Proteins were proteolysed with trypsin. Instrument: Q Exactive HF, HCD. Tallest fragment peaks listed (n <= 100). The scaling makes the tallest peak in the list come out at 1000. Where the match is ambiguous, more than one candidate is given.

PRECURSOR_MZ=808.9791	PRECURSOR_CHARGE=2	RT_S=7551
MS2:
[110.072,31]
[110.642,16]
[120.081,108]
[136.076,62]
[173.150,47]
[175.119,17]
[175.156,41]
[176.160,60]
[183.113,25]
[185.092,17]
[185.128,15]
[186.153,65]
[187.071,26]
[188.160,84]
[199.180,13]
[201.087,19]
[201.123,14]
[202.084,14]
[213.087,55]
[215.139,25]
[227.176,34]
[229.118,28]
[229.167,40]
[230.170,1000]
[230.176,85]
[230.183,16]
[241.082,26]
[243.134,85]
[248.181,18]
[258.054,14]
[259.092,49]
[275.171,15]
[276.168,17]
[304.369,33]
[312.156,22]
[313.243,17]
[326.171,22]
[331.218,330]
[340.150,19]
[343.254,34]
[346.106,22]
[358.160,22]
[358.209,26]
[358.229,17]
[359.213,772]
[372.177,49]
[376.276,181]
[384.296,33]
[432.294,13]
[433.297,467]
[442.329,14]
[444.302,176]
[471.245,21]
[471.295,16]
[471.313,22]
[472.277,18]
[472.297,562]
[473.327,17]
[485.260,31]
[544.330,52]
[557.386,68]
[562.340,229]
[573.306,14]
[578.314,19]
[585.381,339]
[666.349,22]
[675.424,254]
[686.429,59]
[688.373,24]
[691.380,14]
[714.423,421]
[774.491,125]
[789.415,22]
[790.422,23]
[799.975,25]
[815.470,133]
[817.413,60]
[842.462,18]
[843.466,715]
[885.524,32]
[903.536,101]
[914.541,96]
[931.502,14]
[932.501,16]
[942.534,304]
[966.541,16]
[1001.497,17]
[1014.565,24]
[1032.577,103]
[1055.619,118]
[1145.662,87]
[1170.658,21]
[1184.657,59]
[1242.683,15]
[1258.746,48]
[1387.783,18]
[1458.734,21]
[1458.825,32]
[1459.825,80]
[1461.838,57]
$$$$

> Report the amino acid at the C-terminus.
K (lysine).

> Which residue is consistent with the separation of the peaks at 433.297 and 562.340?
gap=129.043; residue=glutamate (E); residue mass=129.043

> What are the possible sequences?
[TMT6plex]-ELLEEVLEGK[TMT6plex]
Confidence in the match: very strong, 99%
Alternative assignments: nothing close

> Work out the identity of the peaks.
376.276 is y1, 433.297 is y2, 562.340 is y3, 675.424 is y4, 774.491 is y5, 903.536 is y6, 1032.577 is y7, 1145.662 is y8, 1258.746 is y9, 359.213 is b1, 472.297 is b2, 585.381 is b3, 714.423 is b4, 843.466 is b5, 942.534 is b6, 1055.619 is b7, 1184.657 is b8, 544.330 is y3-H2O, 885.524 is y6-H2O, 1014.565 is y7-H2O, 331.218 is a1, 444.302 is a2, 557.386 is a3, 686.429 is a4, 815.470 is a5, 914.541 is a6, 799.975 is prec-H2O^2+, 187.071 is internal EG, 199.180 is internal LL-CO, 201.123 is internal EV-CO, 215.139 is internal LE-CO, 227.176 is internal LL, 229.118 is internal EV, 241.082 is internal EE-H2O, 243.134 is internal LE, 259.092 is internal EE, 340.150 is internal EEV-H2O, 358.160 is internal EEV, 372.177 is internal LEE, 471.245 is internal LEEV, 485.260 is internal LLEE, 230.170 is cleaved tag

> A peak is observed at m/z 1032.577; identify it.
Peak at m/z 1032.577, assigned y7: the last 7 residues (EEVLEGK), charge 1+.

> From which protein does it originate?
Cingulin (CGN, Q9P2M7), residues 474 to 483.

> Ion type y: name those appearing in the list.
y1, y2, y3, y4, y5, y6, y7, y8 and y9.